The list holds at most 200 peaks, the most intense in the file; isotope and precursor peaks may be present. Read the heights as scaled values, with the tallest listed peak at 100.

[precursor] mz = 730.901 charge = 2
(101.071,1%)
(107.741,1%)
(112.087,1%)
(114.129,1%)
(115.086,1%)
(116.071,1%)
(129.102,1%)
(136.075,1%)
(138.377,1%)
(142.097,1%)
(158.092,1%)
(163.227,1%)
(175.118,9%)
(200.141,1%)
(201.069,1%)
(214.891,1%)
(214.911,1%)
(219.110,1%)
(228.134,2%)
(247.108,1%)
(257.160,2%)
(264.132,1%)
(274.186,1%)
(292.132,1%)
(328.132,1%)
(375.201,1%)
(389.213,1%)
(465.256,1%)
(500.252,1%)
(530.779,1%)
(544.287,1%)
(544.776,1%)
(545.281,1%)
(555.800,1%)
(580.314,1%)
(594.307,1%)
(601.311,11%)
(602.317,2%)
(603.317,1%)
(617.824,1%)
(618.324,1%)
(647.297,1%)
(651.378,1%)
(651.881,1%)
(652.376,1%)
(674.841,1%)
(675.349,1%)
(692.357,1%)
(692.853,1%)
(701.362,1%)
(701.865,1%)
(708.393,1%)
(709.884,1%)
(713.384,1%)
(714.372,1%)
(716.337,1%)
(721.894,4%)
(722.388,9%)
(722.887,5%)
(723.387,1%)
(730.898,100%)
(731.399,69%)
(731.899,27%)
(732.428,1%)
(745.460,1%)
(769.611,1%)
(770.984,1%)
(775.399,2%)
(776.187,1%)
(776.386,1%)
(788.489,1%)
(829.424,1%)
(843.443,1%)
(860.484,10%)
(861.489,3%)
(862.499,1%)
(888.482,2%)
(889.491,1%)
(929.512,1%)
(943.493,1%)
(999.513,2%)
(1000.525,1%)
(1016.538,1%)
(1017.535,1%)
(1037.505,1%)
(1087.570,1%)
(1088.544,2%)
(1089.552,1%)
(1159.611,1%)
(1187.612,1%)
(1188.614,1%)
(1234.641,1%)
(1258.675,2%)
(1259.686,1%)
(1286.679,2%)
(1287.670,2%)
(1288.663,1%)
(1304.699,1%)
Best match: QYK(+42.05)GIIDC(+125.05)VVR
Assignment confidence: 90%
Chemical formula: C66H109N17O18S
Theoretical neutral mass: 1459.7857 Da
Explained intensity: 87%
Bonds covered: 8 of 10
Neutral mass: 1459.787 Da
Peak labels:
101.07  a1+
112.09  immonium R-NH3
136.08  immonium Y
158.09  y1-NH3+
175.12  y1+
257.16  y2-NH3+
264.13  a2+
274.19  y2+
292.13  b2+
328.13  internal-C(+125.05)V
544.78  b8++
545.28  b8++ isotope
594.31  b9++
601.31  y4+
602.32  y4+ isotope
603.32  y4+ 2nd isotope
716.34  y5+
721.89  precursor-H2O++
722.39  precursor-NH3++
722.89  precursor-NH3++ isotope
723.39  precursor-NH3++ 2nd isotope
730.90  precursor++
731.40  precursor++ isotope
731.90  precursor++ 2nd isotope
745.46  b6+
829.42  y6+
860.48  b7+
861.49  b7+ isotope
862.50  b7+ 2nd isotope
999.51  y8+
1000.53  y8+ isotope
1088.54  b8+
1089.55  b8+ isotope
1159.61  a9+
1187.61  b9+
1188.61  b9+ isotope
1258.68  a10+
1259.69  a10+ isotope
1286.68  b10+

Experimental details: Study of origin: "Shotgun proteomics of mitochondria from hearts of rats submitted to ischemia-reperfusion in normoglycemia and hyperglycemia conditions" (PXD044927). Species: Rattus norvegicus. Proteolysis: trypsin. Mass spectrometer: Q Exactive HF.